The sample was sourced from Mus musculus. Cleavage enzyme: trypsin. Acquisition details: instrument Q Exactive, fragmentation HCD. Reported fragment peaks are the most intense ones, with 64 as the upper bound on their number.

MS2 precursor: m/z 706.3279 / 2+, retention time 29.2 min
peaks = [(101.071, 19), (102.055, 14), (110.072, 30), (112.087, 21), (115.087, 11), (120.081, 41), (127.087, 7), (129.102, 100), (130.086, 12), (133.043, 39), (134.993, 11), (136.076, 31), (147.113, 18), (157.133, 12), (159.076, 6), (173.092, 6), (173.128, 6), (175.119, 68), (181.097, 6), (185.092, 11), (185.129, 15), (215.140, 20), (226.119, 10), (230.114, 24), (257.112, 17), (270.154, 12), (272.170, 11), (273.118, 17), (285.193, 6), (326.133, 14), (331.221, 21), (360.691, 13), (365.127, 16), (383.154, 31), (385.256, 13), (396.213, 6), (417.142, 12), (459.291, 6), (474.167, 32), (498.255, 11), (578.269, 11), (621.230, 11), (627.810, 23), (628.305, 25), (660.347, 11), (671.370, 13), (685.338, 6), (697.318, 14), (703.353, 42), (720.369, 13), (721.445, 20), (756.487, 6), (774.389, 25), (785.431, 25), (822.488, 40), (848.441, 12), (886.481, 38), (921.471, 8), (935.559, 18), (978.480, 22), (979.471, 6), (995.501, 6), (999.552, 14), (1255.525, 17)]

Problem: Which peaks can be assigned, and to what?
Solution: {"175.12": "y1 +R", "331.22": "y2 +R", "720.37": "y5 +PYE", "360.69": "y5++", "396.21": "y6++ +A", "995.50": "y8 +GF", "498.26": "y8++", "578.27": "y9++ +C(cam)", "627.81": "y10++ +V", "257.11": "b2 +(fo)-EV", "417.14": "b3 +C(cam)", "474.17": "b4 +G", "621.23": "b5 +F", "703.35": "y5-NH3", "774.39": "y6-NH3", "921.47": "y7-NH3", "978.48": "y8-NH3", "697.32": "p-H2O++", "365.13": "int. C(cam)GF", "102.06": "immonium E", "112.09": "immonium R-NH3", "120.08": "immonium F", "133.04": "immonium C(cam)", "136.08": "immonium Y", "628.31": "y10++ M+1"}

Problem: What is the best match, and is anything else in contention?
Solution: (fo)-EVC(cam)GFAPYERR - strong

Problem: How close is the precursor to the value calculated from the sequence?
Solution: Theory gives m/z 706.3248; the error is then +4.4 ppm.

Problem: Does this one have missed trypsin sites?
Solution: Total missed: 1 (after R10).

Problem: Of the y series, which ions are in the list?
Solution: y1, y2, y5, y6, y8, y9 and y10.